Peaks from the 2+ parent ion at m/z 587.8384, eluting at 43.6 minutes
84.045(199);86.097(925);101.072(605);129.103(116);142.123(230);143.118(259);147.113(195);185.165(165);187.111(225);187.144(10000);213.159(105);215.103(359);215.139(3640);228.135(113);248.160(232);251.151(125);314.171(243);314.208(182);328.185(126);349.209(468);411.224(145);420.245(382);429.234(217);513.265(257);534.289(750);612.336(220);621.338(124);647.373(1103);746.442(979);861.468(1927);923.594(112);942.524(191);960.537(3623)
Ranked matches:
- TIVDVLNATTK (0.99)
Mods: none
Precursor mass error: +1.5 ppm
Intensity explained: 93%
Cleavages seen: 9 of 10
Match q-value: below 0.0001
Protein: Outer membrane protein TolC (tolC, A0A6L9JMY8)
Taxon: Photorhabdus laumondii
Annotated peaks:
| m/z | ion |
|---|---|
| 147.11 | y1 |
| 248.16 | y2 |
| 349.21 | y3 |
| 420.25 | y4 |
| 534.29 | y5 |
| 647.37 | y6 |
| 746.44 | y7 |
| 861.47 | y8 |
| 960.54 | y9 |
| 215.14 | b2 |
| 314.21 | b3 |
| 429.23 | b4 |
| 129.10 | y1-H2O |
| 942.52 | y9-H2O |
| 411.22 | b4-H2O |
| 187.14 | a2 |
| 185.17 | internal IV-CO |
| 187.11 | internal VD-CO |
| 213.16 | internal IV |
| 215.10 | internal VD |
| 228.14 | internal LN |
| 314.17 | internal VDV |
| 328.19 | internal IVD |
| 86.10 | imm L/I |

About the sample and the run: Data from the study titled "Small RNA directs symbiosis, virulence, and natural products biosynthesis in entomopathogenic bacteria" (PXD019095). Origin (species): Photorhabdus laumondii. Digested with trypsin. For these measurements the instrument was Q Exactive.